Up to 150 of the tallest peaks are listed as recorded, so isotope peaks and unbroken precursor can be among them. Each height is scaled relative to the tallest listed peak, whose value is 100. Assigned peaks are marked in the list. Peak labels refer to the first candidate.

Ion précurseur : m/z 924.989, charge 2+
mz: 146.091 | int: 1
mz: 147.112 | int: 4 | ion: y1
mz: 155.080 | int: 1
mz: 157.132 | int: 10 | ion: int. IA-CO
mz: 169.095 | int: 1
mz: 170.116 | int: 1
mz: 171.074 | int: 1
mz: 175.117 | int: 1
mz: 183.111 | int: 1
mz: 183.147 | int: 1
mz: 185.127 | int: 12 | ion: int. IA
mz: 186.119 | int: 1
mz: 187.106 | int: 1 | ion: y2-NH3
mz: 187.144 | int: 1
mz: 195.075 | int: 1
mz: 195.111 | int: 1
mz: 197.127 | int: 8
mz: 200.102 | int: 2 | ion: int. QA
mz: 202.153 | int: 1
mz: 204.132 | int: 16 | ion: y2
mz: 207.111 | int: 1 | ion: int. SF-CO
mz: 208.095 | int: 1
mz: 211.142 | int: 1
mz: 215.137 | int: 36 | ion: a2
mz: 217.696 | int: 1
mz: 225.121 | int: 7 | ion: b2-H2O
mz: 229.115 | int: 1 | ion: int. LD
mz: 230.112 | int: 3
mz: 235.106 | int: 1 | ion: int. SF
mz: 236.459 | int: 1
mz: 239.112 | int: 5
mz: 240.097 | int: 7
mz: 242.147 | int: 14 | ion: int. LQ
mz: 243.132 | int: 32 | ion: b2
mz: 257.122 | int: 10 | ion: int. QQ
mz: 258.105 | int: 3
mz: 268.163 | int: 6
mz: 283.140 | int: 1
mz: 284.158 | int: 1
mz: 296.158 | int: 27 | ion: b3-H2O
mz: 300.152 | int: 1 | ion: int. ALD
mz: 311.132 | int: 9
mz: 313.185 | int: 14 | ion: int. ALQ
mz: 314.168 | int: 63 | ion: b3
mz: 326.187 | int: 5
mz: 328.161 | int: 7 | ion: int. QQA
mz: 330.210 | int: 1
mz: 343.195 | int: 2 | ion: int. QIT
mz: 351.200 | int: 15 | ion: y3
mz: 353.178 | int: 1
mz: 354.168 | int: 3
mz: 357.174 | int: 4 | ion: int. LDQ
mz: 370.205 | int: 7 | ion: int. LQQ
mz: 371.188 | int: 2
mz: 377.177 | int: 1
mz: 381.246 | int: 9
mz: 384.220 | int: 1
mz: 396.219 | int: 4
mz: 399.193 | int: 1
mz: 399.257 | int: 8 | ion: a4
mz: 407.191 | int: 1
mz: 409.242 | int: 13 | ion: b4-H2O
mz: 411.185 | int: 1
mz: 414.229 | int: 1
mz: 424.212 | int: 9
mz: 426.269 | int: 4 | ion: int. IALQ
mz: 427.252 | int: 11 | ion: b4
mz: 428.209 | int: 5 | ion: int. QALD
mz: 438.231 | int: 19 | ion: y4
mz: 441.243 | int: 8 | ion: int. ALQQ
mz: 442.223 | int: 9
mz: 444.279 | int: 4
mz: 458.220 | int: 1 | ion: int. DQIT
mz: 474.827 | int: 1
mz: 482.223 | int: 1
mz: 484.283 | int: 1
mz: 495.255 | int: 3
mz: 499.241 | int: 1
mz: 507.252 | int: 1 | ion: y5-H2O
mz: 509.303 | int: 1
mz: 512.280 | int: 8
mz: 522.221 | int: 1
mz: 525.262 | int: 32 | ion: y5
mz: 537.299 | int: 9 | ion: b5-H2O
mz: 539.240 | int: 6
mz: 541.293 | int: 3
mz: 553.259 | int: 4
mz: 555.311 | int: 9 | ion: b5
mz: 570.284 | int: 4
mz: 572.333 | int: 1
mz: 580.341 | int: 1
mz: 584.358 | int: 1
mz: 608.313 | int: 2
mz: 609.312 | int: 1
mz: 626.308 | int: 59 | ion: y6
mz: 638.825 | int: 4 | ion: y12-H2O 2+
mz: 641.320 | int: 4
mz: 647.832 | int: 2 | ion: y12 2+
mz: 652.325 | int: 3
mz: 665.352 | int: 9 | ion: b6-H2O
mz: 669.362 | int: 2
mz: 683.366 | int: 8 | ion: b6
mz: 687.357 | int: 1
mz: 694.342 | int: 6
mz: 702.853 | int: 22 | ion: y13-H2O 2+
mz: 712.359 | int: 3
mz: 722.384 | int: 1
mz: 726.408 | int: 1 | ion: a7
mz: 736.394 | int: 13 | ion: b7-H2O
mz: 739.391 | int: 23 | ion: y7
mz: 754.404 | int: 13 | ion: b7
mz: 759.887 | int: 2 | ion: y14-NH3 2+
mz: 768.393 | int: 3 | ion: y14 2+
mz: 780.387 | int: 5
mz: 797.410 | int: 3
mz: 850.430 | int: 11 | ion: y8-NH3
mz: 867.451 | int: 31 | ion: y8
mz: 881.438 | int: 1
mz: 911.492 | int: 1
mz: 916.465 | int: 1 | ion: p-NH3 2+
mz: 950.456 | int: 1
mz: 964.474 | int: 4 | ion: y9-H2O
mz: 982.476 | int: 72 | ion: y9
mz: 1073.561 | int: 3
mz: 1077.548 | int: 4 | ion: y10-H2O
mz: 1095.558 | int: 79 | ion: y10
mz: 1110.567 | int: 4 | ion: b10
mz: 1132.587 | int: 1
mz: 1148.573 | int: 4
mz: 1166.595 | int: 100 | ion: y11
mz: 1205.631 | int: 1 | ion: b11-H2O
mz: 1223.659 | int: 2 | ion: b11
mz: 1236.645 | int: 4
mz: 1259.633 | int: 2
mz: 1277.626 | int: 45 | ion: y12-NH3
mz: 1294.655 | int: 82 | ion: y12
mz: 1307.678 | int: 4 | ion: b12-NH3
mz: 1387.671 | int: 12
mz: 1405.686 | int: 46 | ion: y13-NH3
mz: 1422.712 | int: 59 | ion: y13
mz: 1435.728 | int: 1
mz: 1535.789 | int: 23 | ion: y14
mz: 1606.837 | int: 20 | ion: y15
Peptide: EIALQQALDQITSSFGK
Posterior probability: 99%
Other contenders: -
Calculated monoisotopic mass: 1847.9629 Da
Cleavages seen: 15 of 16
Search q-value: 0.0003

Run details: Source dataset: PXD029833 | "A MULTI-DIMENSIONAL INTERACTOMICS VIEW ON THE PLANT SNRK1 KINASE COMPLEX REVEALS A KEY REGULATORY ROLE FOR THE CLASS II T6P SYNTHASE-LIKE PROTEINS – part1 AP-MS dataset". The material is from Arabidopsis thaliana. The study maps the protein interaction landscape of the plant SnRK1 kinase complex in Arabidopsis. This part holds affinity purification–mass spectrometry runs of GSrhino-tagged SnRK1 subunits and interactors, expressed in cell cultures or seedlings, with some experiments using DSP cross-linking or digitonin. The protease here was trypsin.